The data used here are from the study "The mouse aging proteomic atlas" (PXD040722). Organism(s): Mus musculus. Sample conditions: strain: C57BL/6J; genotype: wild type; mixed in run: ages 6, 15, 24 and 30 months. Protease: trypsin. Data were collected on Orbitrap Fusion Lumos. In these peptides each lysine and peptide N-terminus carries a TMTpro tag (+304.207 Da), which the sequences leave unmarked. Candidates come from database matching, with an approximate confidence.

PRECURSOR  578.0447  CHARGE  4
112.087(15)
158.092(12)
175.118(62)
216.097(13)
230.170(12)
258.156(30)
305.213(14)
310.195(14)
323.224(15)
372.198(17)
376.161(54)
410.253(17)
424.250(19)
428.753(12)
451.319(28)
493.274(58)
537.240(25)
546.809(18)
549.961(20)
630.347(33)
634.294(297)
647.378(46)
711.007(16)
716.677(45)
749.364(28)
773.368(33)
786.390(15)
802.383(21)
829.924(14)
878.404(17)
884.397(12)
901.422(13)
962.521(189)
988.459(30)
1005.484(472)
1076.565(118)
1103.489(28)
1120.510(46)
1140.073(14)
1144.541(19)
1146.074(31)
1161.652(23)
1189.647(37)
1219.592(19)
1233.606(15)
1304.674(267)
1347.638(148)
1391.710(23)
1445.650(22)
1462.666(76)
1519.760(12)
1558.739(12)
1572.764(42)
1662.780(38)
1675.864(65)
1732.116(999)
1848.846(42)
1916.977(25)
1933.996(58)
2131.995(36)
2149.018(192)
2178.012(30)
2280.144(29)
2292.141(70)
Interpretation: RGESLDNLDSQRPGSW[+31.9898]R 0.90
Formula: C89[13C]7H154N30[15N]2O34 | Calculated mass: 2308.1481 Da | Precursor mass error: +0.7 ppm | Species: Mus musculus | Precursor neutral mass: 2308.150 Da | Order not fixed by the main ion series: G2-E3, S4-L5, G14-S15
Peak identities: {"imm(R-NH3)": 112.087, "y1-NH3": 158.092, "y1": 175.118, "internal-SQ": 216.097, "cleaved tag": 305.213, "internal-SQR": 372.198, "y2-NH3": 376.161, "b5++": 424.250, "y4": 537.240, "b3-NH3": 630.347, "y5": 634.294, "b3": 647.378, "y6-NH3": 773.368, "b12-NH3++": 829.924, "y7-NH3": 901.422, "b6": 962.521, "y8-NH3": 988.459, "y8": 1005.484, "b7": 1076.565, "y9-NH3": 1103.489, "y9": 1120.510, "a8": 1161.652, "b8": 1189.647, "b9": 1304.674, "y11": 1347.638, "b10": 1391.710, "y12-NH3": 1445.650, "y12": 1462.666, "b11": 1519.760, "y14": 1662.780, "b12": 1675.864, "y16": 1848.846, "b15": 1916.977}